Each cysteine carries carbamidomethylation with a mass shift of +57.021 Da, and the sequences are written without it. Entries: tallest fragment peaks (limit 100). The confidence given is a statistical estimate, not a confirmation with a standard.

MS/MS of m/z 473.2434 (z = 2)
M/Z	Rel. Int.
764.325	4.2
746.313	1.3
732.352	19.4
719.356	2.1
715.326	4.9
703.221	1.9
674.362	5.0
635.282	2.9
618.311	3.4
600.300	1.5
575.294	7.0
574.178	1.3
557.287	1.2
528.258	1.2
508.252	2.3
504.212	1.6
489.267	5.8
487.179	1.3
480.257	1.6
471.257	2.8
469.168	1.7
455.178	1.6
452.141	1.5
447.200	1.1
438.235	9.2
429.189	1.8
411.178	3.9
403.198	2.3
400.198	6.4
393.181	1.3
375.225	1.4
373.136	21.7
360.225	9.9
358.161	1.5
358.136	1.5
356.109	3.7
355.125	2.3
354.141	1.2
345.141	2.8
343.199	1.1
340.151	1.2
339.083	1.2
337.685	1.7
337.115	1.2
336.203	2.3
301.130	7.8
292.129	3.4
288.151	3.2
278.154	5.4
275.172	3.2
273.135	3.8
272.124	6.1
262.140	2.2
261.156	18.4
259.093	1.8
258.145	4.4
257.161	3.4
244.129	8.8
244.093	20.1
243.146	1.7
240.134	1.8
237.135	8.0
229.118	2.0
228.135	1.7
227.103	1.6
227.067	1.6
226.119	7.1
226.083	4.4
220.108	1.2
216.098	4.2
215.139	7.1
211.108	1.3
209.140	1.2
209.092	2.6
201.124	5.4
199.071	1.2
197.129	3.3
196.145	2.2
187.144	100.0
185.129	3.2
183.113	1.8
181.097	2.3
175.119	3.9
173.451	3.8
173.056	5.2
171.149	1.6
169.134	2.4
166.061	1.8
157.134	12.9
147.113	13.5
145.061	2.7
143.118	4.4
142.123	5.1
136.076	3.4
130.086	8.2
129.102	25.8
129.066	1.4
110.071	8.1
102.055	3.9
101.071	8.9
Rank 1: N[+0.9840]GVVHYQK
Est. probability: 98%
Molecular formula: C42H64N12O13; Share of listed intensity explained: 25%; Backbone bonds with an ion: 6 of 7; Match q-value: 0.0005; From protein: DNA gyrase subunit B (gyrB, D5RE78); Protein positions: 138-145; Protein's organism: Fusobacterium nucleatum; Observed mass: 944.472 Da; Residues the ladder does not order: N1-G2
What each peak is:
- 147.113: y1
- 275.172: y2
- 438.235: y3
- 575.294: y4
- 288.151: y4++
- 674.362: y5
- 337.685: y5++
- 173.056: b2
- 272.124: b3
- 508.252: b5
- 129.102: y1-H2O
- 130.086: y1-NH3
- 257.161: y2-H2O
- 258.145: y2-NH3
- 557.287: y4-H2O
- 145.061: a2
- 244.129: a3
- 480.257: a5
- 101.071: imm(Q)
- 110.071: imm(H)
- 136.076: imm(Y)

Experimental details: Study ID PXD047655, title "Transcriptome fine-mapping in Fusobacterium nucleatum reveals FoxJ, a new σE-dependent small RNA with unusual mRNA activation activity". Sample organism: Fusobacterium nucleatum subsp. nucleatum ATCC 23726. Recorded for this sample: strain: ATCC 23726; material: cells; genome: NZ_CP028109.1. Digestion was done with trypsin. Note that the data were acquired on Orbitrap Fusion with HCD fragmentation.